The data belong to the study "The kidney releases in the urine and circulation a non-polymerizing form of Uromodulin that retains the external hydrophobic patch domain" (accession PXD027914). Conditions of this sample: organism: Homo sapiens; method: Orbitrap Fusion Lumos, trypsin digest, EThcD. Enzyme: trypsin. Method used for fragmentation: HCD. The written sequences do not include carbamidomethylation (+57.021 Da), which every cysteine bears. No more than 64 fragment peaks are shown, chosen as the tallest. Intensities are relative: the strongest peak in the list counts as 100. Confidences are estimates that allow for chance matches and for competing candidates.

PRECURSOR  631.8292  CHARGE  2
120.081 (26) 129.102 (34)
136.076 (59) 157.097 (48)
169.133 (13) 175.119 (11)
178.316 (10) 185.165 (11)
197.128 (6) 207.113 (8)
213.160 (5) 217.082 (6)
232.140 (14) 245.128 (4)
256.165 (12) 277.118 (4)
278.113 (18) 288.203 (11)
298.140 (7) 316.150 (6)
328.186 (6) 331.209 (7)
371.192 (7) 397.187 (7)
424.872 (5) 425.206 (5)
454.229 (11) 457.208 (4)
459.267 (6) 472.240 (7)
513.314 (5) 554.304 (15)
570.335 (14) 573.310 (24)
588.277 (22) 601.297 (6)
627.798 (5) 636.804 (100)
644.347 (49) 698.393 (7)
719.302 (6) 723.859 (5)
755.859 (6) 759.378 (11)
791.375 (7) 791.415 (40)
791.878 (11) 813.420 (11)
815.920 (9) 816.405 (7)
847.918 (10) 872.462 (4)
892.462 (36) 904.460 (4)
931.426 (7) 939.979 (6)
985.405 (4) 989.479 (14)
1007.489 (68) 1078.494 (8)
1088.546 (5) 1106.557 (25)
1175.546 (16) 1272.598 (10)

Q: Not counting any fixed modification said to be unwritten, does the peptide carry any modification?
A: Modified: yes (carbamylation on the N-terminus).

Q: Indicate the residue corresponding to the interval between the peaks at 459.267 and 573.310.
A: Gap: 114.043 | Match: asparagine (N) | Residue mass: 114.043

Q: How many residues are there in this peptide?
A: Number of residues: 11.

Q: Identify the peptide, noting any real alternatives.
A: (carb)-LVDTFANQVGR (0.90)

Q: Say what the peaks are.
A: {"imm F": 120.081, "a1": 129.102, "b1": 157.097, "y1": 175.119, "int DT": 217.082, "y2": 232.140, "b2": 256.165, "int VDT-H2O": 298.140, "int VDT": 316.150, "y3": 331.209, "b3": 371.192, "b4-H2O": 454.229, "y4": 459.267, "b4": 472.240, "y5": 573.310, "b5-H2O": 601.297, "y6": 644.347, "y7": 791.415, "y8": 892.462, "y9-H2O": 989.479, "y9": 1007.489, "b10": 1088.546, "y10": 1106.557}

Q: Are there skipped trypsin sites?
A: No missed sites.

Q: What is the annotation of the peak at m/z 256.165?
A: m/z 256.165: b2, the first 2 residues (LV), charge 1+.

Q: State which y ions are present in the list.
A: y1, y2, y3, y4, y5, y6, y7, y8, y9 and y10.